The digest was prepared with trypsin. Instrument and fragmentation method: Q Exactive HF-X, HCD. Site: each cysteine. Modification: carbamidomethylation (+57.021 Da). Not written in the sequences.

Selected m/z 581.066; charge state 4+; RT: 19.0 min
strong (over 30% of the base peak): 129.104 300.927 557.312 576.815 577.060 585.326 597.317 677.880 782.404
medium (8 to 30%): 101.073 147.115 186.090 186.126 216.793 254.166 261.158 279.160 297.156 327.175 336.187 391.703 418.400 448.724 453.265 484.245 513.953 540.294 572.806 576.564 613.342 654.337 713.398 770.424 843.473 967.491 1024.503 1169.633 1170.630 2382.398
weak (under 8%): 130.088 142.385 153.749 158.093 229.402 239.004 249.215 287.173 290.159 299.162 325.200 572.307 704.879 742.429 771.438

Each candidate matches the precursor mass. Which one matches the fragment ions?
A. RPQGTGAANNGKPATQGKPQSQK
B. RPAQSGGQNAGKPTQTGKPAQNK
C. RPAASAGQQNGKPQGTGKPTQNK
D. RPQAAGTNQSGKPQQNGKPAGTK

The answer is B. Counting the matched b and y ions gives 10 for A, 24 for B, 4 for C and 3 for D.

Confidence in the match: 0.99
Assignments:
m/z 101.073: imm. Q
m/z 129.104: y1-H2O
m/z 130.088: y1-NH3
m/z 147.115: y1
m/z 158.093: int(GQ-CO)
m/z 186.090: int(GQ)
m/z 186.126: int(GK)
m/z 254.166: b2
m/z 261.158: y2
m/z 279.160: y5++
m/z 287.173: int(TGK)
m/z 290.159: b6-H2O++
m/z 297.156: int(PAQ)
m/z 299.162: b6++
m/z 325.200: b3
m/z 391.703: b8++
m/z 448.724: b9++
m/z 453.265: b4
m/z 484.245: b10++
m/z 513.953: y15+++
m/z 540.294: b5
m/z 557.312: y5
m/z 576.564: p-H2O++++
m/z 576.815: y11-NH3++
m/z 585.326: y11++
m/z 597.317: b6
m/z 654.337: b7
m/z 677.880: y13++
m/z 704.879: y14-NH3++
m/z 713.398: y14++
m/z 742.429: y7
m/z 770.424: y15++
m/z 782.404: b8
m/z 843.473: y8
m/z 967.491: b10
m/z 1024.503: b11
m/z 1169.633: y11
m/z 1170.630: y11 iso1